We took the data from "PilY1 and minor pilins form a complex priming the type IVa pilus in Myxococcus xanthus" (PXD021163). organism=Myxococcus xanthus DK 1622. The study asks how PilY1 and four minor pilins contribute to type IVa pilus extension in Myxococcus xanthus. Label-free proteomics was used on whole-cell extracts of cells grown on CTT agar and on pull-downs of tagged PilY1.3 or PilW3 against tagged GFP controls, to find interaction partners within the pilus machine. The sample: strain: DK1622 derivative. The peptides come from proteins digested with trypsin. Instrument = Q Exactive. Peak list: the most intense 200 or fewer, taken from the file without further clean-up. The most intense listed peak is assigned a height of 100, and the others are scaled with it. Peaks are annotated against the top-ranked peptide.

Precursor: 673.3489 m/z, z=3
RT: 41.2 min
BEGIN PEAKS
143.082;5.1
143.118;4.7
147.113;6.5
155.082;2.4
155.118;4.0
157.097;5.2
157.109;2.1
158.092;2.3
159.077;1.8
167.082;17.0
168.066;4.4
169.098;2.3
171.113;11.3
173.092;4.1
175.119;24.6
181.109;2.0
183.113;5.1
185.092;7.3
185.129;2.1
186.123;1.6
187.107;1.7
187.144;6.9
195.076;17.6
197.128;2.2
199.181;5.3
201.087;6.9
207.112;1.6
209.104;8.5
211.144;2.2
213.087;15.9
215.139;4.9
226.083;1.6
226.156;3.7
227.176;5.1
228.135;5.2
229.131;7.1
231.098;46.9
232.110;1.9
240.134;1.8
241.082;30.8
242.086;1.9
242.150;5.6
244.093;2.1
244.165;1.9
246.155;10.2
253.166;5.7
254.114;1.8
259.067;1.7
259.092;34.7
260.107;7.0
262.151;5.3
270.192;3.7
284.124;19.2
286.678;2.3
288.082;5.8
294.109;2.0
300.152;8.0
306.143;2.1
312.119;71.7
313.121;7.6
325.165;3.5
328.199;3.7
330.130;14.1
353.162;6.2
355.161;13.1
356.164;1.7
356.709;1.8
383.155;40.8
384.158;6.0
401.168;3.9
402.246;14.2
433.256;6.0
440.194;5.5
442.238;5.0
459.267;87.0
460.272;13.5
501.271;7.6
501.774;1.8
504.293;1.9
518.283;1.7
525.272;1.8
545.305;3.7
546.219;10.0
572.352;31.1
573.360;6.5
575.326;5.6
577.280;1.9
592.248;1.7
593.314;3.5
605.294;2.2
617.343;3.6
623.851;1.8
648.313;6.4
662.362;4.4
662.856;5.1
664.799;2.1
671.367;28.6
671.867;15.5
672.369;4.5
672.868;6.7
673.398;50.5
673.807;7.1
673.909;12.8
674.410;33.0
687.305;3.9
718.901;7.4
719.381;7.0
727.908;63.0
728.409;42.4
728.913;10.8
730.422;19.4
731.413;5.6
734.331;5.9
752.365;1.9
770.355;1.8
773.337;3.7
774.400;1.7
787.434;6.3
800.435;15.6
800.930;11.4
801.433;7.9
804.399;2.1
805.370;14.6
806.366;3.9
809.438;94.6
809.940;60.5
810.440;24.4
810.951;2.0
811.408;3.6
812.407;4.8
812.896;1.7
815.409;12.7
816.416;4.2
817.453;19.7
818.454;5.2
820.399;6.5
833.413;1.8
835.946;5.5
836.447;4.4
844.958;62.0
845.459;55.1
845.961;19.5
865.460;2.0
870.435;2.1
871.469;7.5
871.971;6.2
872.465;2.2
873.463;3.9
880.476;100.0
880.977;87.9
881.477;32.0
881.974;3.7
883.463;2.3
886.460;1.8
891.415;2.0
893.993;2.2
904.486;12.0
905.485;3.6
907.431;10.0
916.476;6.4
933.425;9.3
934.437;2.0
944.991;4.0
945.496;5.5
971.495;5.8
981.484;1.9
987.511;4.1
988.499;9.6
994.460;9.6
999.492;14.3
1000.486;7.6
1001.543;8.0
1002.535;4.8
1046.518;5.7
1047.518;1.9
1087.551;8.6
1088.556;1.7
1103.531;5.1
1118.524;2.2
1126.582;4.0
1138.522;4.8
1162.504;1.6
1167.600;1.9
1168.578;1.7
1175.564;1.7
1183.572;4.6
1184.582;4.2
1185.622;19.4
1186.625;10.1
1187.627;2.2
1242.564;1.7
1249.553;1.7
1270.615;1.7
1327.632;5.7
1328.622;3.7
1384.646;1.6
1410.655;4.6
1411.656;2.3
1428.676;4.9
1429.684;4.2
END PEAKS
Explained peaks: 143.082 is AA internal, 143.118 is LG-CO internal, 157.097 is GV internal, 157.109 is y_1-H2O, 158.092 is y_1-NH3, 159.077 is GT internal, 167.082 is PS-H2O internal, 171.113 is LG internal, 173.092 is EA-CO internal, 175.119 is y_1, 185.092 is PS internal, 187.144 is TL-CO internal, 197.128 is TL-H2O internal, 201.087 is EA internal, 215.139 is TL internal, 228.135 is LGG internal, 229.131 is y_2-NH3, 231.098 is a_2, 241.082 is b_2-H2O, 242.086 is b_2-H2O M+1, 246.155 is y_2, 259.092 is b_2, 270.192 is IR internal, 286.678 is y_6(2+), 306.143 is AAY internal, 312.119 is b_3-H2O, 313.121 is b_3-H2O M+1, 328.199 is y_3-NH3, 330.130 is b_3, 356.709 is y_8-H2O(2+), 383.155 is b_4-H2O, 384.158 is b_4-H2O M+1, 401.168 is b_4, 402.246 is y_4, 433.256 is YIR internal, 442.238 is y_5-NH3, 459.267 is y_5, 460.272 is y_5 M+1, 501.271 is y_11(2+), 501.774 is y_11(2+) M+1, 504.293 is AYIR internal, 546.219 is b_5-H2O, 572.352 is y_6, 573.360 is y_6 M+1, 593.314 is y_13(2+), 662.362 is y_14-H2O(2+), 662.856 is y_14-NH3(2+), 671.367 is y_14(2+), 671.867 is y_14(2+) M+1, 672.369 is y_14(2+) M+2, 672.868 is y_14(2+) M+3, 718.901 is y_15-H2O(2+), 727.908 is y_15(2+), 728.409 is y_15(2+) M+1, 728.913 is y_15(2+) M+2, 730.422 is y_8, 809.438 is y_16(2+), 809.940 is y_16(2+) M+1, 810.440 is y_16(2+) M+2, 815.409 is b_7-H2O, 816.416 is b_7-H2O M+1, 817.453 is y_9, 818.454 is y_9 M+1, 833.413 is b_7, 835.946 is y_17-H2O(2+), 836.447 is y_17-H2O(2+) M+1, 844.958 is y_17(2+), 845.459 is y_17(2+) M+1, 845.961 is y_17(2+) M+2, 871.469 is y_18-H2O(2+), 871.971 is y_18-H2O(2+) M+1, 880.476 is y_18(2+), 880.977 is y_18(2+) M+1, 881.477 is y_18(2+) M+2, 881.974 is y_18(2+) M+3, 904.486 is y_10, 905.485 is y_10 M+1, 944.991 is y_19(2+), 945.496 is y_19(2+) M+1, 999.492 is b_9-H2O, 1000.486 is b_9-H2O M+1, 1001.543 is y_11, 1183.572 is b_11-H2O, 1184.582 is b_11-H2O M+1, 1185.622 is y_13, 1186.625 is y_13 M+1, 1187.627 is y_13 M+2, 1270.615 is b_12-H2O, 1327.632 is b_13-H2O, 1428.676 is b_14-H2O, 1429.684 is b_14-H2O M+1
Candidate peptides:
* EEAAYIRPSPSSGTLGGVAR: 99%
PTMs: none | Precursor mass error: +1.0 ppm | Matched intensity: 72% | Bond coverage: 16 of 19